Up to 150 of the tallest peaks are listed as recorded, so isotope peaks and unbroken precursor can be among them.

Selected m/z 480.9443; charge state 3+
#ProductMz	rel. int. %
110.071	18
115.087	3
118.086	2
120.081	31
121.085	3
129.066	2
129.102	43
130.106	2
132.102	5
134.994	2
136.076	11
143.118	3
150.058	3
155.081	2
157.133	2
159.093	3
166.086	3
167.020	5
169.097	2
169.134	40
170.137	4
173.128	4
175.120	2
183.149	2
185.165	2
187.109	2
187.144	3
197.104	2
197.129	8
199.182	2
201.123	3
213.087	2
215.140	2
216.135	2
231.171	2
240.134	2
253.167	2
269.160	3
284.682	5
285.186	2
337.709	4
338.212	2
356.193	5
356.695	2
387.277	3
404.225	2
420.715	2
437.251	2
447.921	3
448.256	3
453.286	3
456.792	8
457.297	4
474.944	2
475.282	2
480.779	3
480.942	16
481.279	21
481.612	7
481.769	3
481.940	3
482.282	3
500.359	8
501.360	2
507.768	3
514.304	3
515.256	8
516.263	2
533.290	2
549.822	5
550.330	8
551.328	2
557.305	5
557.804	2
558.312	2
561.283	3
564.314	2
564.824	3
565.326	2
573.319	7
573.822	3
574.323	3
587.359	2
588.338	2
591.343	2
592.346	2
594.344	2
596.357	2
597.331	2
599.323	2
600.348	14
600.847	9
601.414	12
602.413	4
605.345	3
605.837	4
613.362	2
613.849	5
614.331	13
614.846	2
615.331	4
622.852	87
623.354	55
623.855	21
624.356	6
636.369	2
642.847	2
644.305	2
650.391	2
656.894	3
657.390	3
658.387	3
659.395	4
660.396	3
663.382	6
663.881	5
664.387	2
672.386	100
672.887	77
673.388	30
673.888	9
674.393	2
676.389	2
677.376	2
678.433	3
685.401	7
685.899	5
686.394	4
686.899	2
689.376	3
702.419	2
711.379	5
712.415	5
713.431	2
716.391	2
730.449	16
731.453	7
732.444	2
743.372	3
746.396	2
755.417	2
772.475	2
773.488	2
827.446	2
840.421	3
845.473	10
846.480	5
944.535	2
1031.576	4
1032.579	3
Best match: PVGRSVDETLRLV [99%]
Molecular formula: C62H109N19O20
Precursor error: +1.0 ppm
Intensity explained: 60%
Bonds covered: 12 of 12
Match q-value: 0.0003
Precursor neutral mass: 1439.811 Da
Ion assignments: y1 at 118.086; y2 at 231.171; y3 at 387.277; y4 at 500.359; y6 at 730.449; y7 at 845.473; y8 at 944.535; y9 at 1031.576; y10++ at 594.344; y11++ at 622.852; y12++ at 672.386; b2 at 197.129; b6 at 596.357; b7 at 711.379; b7++ at 356.193; b8 at 840.421; b8++ at 420.715; b11++ at 605.837; y6-NH3 at 713.431; y11-H2O++ at 613.849; y11-NH3++ at 614.331; y12-H2O++ at 663.382; a2 at 169.134; parent-H2O+++ at 474.944; parent+++ at 480.942; internal-SV-H2O at 169.097; internal-SV at 187.109; internal-TL-CO at 187.144; internal-TL at 215.140; a2 isotope at 170.137; b7++ isotope at 356.695; parent-H2O+++ isotope at 475.282; parent+++ isotope at 481.279; parent+++ 2nd isotope at 481.612; y4 isotope at 501.360; y11++ isotope at 623.354; y11++ 2nd isotope at 623.855; y11++ 3rd isotope at 624.356; y12-H2O++ isotope at 663.881; y12-H2O++ 2nd isotope at 664.387; y12++ isotope at 672.887; y12++ 2nd isotope at 673.388; y12++ 3rd isotope at 673.888; y6 isotope at 731.453; y7 isotope at 846.480; y9 isotope at 1032.579

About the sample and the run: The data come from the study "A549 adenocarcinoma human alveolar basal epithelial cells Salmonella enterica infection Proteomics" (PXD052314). Species listed for the study: Escherichia coli and Homo sapiens. Experimental condition: strain: A549; material: cells. No protease step here; the peptides were measured undigested. The fragmentation method was HCD, and the measurements were made on Orbitrap Exploris 480.